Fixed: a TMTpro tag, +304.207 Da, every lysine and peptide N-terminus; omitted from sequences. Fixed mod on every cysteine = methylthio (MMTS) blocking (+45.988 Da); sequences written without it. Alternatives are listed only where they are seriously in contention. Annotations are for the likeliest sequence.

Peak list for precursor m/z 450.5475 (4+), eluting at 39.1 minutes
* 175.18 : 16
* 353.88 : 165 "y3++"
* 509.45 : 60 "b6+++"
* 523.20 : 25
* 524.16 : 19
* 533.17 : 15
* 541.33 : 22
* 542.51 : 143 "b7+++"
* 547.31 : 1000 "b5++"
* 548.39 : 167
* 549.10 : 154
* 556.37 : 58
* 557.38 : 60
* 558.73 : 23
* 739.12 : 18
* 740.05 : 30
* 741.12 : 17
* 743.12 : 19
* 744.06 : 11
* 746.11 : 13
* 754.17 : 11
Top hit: KLGADKVR
How sure: high
Close rivals: none close
Mods: only the fixed ones
Elemental formula: C62[13C]21H146N16[15N]6O20
Intensity explained: 67%
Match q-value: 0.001
Source protein: Bifunctional ligase/repressor BirA (birA, P06709)
Protein positions: 163-170
Taxon: Escherichia coli
Observed mass: 1798.161 Da
Residues the ladder does not order: K1-D5

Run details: The sample originates from Homo sapiens. Sample conditions: strain: neuroblastoma cell line expressing inducible ALK-BirA*; material: cells; extract: streptavidin pull-down of biotinylated proteins. Peptides were generated by digestion with trypsin. Which instrument and fragmentation? Orbitrap Fusion Lumos and CID. Low-resolution MS/MS; allow 0.5 m/z on fragment masses.